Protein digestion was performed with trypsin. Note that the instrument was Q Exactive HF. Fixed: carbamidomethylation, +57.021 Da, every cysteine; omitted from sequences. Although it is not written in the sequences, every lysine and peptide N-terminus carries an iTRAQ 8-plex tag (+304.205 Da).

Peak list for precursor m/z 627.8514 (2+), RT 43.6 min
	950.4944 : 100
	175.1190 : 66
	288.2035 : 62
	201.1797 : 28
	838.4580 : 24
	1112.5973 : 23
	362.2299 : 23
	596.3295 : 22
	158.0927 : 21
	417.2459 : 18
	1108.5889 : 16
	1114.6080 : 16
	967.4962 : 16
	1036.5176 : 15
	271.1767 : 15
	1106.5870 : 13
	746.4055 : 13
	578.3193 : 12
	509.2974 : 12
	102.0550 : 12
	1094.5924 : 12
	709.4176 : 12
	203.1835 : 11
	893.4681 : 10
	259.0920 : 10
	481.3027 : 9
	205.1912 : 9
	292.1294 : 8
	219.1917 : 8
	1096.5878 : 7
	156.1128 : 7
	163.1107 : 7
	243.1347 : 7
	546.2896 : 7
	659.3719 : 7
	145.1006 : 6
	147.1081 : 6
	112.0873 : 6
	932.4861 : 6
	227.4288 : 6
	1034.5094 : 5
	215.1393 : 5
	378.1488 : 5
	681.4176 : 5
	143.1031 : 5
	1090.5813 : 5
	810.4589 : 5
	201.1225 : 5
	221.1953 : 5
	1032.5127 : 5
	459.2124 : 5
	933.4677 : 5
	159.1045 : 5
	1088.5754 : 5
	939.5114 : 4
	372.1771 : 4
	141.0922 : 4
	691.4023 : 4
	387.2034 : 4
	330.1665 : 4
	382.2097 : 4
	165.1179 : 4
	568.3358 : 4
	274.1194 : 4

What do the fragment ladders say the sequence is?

The precursor appears at m/z 627.8514 with charge 2+; its neutral mass is 1253.688 Da.

y series, C-terminal residue first, counted from water plus a proton (19.018):
y1 175.1190: +156.1012 = R
y2 288.2035: +113.0845 = L/I
y3 417.2459: +129.0424 = E
y4 546.2896: +129.0437 = E
y5 659.3719: +113.0823 = L/I
y6 746.4055: +87.0336 = S
y7 893.4681: +147.0626 = F
Gap from the last y ion to MH+: 361.23 = G with the terminal +304.21

The b ladder begins at 1.007 (a proton) and is read from the N-terminus:
b1 362.2299: +361.2226 = G with the terminal +304.21
b2 509.2974: +147.0675 = F
b3 596.3295: +87.0321 = S
b4 709.4176: +113.0881 = L/I
b5 838.4580: +129.0404 = E
b6 967.4962: +129.0382 = E
From: last b ion; to: whole peptide (MH+ - H2O); difference: 269.19 = possibly L/I + R (order not shown)

GFSLEELR, calculated mass 1253.692 Da, is the peptide that was matched. The ladders do not distinguish L from I.

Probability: 99%
Fragment assignments:
175.12 → y_1
288.20 → y_2
417.25 → y_3
546.29 → y_4
659.37 → y_5
746.41 → y_6
893.47 → y_7
362.23 → b_1
509.30 → b_2
596.33 → b_3
709.42 → b_4
838.46 → b_5
967.50 → b_6
158.09 → y_1-NH3
271.18 → y_2-NH3
578.32 → b_3-H2O
691.40 → b_4-H2O
481.30 → a_2
568.34 → a_3
939.51 → a_6
201.12 → int SL
215.14 → int LE-CO
243.13 → int LE
259.09 → int EE
330.17 → int SLE
372.18 → int LEE
102.06 → immonium E
112.09 → immonium R-NH3